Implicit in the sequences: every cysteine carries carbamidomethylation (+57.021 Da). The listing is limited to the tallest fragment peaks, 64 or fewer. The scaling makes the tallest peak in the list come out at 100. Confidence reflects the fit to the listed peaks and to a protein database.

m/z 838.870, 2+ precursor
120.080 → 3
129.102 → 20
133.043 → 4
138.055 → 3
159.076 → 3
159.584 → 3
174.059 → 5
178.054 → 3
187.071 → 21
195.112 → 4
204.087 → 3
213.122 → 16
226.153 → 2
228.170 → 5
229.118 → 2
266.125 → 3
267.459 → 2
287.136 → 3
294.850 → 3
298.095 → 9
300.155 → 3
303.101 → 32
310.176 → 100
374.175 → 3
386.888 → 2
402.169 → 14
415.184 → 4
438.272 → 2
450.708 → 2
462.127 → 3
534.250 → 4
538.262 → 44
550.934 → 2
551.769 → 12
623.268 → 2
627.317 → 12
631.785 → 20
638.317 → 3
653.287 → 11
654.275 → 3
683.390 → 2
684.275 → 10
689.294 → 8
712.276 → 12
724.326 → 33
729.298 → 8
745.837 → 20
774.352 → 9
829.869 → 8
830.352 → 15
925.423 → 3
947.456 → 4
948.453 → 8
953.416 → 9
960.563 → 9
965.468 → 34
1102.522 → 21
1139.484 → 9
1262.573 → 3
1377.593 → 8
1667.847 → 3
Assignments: 120.080: imm(F) | 133.043: imm(C(cam)) | 159.076: a2 | 187.071: b2 | 229.118: int. LD | 266.125: int. HQ | 287.136: y2-NH3 | 298.095: int. CH | 300.155: b3 | 415.184: b4 | 538.262: y4 | 551.769: y9++ | 623.268: y10-NH3++ | 631.785: y10++ | 653.287: y5 | 684.275: a6 | 689.294: y11++ | 712.276: b6 | 724.326: y6 | 745.837: y12++ | 829.869: p-H2O++ | 830.352: p-NH3++ | 925.423: a8 | 947.456: y8-H2O | 948.453: y8-NH3 | 953.416: b8 | 965.468: y8 | 1102.522: y9 | 1139.484: b10 | 1262.573: y10 | 1377.593: y11
Sequences that fit: {"GELDCHQLADSFRE": 0.99}
Mods: only the fixed ones | Protein: Insulin-like growth factor-binding protein 4 (IGFBP4, P22692) | Location: 245-258 | Protein's organism: Homo sapiens | Order not shown by the fragments: G1-E2, Q7-L8, S11-E14

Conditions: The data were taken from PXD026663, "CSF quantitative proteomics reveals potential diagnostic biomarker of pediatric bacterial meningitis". The sample was taken from Homo sapiens. CSF 50 ul, RapigestSF denaturation, DTT reduction, IAM alkylation, overnight trypsin digestion, desalting; nanoLC (EASY-nLC 1000) Q Exactive Plus, 120 min gradient, DDA HCD. Conditions of this sample: material: cerebrospinal fluid. Proteolysis: trypsin. The peak lists were processed by MaxQuant, which moves fragments of known charge to their 1+ m/z.